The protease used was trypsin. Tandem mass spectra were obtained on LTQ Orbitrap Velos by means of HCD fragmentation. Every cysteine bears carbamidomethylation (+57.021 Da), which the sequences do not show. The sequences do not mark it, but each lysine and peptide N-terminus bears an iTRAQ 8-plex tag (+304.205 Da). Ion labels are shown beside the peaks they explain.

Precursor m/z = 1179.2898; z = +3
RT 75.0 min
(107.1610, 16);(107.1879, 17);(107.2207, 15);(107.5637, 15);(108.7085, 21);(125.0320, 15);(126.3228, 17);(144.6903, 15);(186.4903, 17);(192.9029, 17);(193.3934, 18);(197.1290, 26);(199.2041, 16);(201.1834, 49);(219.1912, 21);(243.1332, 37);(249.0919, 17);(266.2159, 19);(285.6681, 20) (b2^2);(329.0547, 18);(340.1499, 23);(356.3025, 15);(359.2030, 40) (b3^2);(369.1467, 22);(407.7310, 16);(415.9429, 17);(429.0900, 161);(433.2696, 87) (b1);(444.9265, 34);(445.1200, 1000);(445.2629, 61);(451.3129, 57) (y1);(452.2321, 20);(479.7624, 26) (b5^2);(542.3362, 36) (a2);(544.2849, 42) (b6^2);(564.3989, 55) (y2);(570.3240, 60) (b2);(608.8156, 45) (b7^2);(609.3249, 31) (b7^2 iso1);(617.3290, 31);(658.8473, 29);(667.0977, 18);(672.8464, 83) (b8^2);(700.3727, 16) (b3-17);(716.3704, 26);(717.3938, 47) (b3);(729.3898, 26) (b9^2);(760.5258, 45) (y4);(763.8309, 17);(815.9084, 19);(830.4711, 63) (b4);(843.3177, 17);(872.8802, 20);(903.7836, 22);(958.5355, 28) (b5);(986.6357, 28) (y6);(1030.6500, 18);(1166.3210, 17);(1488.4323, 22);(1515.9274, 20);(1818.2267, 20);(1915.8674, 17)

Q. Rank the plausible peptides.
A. {"QHFIQEEQILEIDCTM[Oxidation]LTPEPVLK": "99%"}

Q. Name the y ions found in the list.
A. y1, y2, y4 and y6.

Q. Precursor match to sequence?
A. From the calculated m/z, 1179.2927, an error of -2.5 ppm follows.